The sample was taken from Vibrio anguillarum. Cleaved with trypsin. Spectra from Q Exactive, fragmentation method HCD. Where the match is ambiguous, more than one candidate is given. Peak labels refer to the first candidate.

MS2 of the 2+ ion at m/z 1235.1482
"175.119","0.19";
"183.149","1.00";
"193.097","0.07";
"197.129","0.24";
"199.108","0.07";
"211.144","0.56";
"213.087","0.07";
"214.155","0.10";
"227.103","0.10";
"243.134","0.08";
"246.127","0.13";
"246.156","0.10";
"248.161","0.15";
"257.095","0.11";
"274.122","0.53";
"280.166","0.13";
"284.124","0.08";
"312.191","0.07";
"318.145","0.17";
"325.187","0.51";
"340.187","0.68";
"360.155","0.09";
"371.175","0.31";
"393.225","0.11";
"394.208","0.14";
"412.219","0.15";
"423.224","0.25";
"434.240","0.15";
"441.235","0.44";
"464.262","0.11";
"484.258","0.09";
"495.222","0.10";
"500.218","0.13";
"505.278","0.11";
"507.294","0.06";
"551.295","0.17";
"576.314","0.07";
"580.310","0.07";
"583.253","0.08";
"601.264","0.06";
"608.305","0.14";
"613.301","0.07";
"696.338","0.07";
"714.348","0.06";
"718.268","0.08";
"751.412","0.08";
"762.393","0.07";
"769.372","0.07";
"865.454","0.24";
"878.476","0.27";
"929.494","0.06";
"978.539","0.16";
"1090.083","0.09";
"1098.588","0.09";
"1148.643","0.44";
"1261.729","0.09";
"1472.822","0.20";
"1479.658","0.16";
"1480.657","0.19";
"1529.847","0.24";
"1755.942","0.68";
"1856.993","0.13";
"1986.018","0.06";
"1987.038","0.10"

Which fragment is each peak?
y1 175.12
internal PI-CO 183.15
internal TP 199.11
internal PI 211.14
internal PE 227.10
internal IE 243.13
a2 246.13
y2 246.16
b2 274.12
internal PEG 284.12
internal PNI 325.19
internal PIE 340.19
b3 371.18
y3 393.23
internal PIET 441.24
y4 464.26
b4 484.26
internal PEGPN 495.22
internal C[+57.0215]PIE 500.22
y5 551.30
internal PEGPNI 608.31
b5 613.30
b6-H2O 696.34
b6 714.35
y7 751.41
y8 865.45
y17++ 878.48
y9 978.54
y21-NH3++ 1090.08
y21++ 1098.59
y11 1148.64
y12 1261.73
y14 1472.82
y15 1529.85
y17 1755.94
y18 1856.99
y19 1986.02
y19 isotope 1987.04

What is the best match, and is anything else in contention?
LC[+57.0215]PIETPEGPNIGLINSLSAFAR, probability 99%
Likely interfering peptide: GYPVQSIEDPFDQDDWAAWTK (2+, m/z 1234.56): y2 248.16, b3 318.15, y3 434.24, y4 505.28, y5 576.31, y6 762.39, y12 1479.66